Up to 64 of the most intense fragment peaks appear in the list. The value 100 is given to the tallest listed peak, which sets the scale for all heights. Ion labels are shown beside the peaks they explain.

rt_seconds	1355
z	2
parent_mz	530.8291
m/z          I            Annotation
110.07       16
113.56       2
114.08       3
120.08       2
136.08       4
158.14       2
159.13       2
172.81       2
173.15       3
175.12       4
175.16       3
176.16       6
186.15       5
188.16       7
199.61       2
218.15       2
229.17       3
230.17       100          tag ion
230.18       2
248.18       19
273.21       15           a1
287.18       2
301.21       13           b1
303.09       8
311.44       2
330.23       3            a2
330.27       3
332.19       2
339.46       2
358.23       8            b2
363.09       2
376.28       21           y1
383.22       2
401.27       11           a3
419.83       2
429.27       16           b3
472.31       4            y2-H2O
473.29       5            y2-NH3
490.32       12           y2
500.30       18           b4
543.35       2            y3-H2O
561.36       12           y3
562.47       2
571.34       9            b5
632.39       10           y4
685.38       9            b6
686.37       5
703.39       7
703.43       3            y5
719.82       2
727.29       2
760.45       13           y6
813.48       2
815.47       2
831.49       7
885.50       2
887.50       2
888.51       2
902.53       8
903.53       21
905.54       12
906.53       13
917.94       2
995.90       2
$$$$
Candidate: [TMT6plex]-AGAAANK[TMT6plex] (prob. 99%)
Theoretical neutral mass: 1059.6442 Da | Precursor mass error: -0.6 ppm | Matched intensity: 58% | Bonds covered: 6 of 6 | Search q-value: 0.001 | Protein: Enolase (ENO, Q8IJN7) | Position in protein: 127-133 | Order not shown by the fragments: none

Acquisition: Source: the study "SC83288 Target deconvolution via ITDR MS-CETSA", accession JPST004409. Sample from Plasmodium falciparum. Live parasite cells treated with SC83288 dose series or DMSO, heat challenged, soluble proteins digested, TMT labelled (DMSO TMT131, highest dose TMT126), pooled, high-pH reversed-phase fractionated into 20 fractions, analysed on Q Exactive. Experimental condition: run type: fraction series; material: live cells; treatment: SC83288 dose series and vehicle (DMSO); thermal challenge temperature: 37 °C; TMT channels: 10-point SC83288 concentration range and DMSO; fraction: 8. The peptides come from proteins digested with trypsin. Instrument: Q Exactive, HCD.